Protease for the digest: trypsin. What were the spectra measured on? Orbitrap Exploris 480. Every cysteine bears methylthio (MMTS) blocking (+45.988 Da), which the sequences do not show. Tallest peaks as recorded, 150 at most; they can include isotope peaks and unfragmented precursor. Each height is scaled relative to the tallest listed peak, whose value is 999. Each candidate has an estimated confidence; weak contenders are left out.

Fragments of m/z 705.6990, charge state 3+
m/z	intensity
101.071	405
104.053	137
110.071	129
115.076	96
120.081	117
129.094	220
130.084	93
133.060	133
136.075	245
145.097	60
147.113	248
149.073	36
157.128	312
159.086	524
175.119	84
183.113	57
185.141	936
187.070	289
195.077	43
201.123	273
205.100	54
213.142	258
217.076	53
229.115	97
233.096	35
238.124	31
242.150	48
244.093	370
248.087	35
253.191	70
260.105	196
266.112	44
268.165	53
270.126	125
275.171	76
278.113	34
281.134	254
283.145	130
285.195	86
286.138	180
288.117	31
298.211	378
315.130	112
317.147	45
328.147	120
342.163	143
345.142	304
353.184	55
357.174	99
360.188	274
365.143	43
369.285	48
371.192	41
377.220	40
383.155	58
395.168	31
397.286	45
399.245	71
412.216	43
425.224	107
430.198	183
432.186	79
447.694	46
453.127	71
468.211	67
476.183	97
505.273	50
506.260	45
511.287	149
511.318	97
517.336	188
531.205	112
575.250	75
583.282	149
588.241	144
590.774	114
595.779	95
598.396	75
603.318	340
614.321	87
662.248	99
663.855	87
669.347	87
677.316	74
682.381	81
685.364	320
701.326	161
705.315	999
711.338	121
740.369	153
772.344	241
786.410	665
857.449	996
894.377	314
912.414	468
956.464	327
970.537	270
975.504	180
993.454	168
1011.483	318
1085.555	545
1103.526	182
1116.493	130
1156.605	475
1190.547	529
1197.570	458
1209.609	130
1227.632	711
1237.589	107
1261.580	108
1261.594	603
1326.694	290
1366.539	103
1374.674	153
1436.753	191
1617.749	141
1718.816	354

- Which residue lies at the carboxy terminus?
  That is lysine (K).

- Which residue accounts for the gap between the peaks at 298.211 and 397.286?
  The step is 99.075; valine (V) has residue mass 99.068 and matches it.

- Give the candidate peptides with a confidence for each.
  LALVTGGEIASTFDHPEMVK
Estimated confidence: near certain, 99%

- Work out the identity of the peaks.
  147.11 -> y1; 377.22 -> y3; 506.26 -> y4; 603.32 -> y5; 740.37 -> y6; 1103.53 -> y9; 1190.55 -> y10; 595.78 -> y10++; 1261.59 -> y11; 1374.67 -> y12; 1617.75 -> y15; 1718.82 -> y16; 298.21 -> b3; 397.29 -> b4; 130.08 -> y1-NH3; 360.19 -> y3-NH3; 772.34 -> y14-NH3++; 369.29 -> a4; 244.09 -> int GGE; 345.14 -> int TGGE; 357.17 -> int GGEI; 371.19 -> int GEIA; 104.05 -> imm M; 110.07 -> imm H; 120.08 -> imm F
Likely co-fragmented peptide: ADQDTMQVAADIATSSHVQK, 3+, precursor 706.00. Ions: 187.07 -> b2; 275.17 -> y2; 315.13 -> b3; 531.21 -> b5; 662.25 -> b6; 685.36 -> y6; 786.41 -> y7; 857.45 -> y8; 970.54 -> y9; 1085.56 -> y10; 1227.63 -> y12; 1326.69 -> y13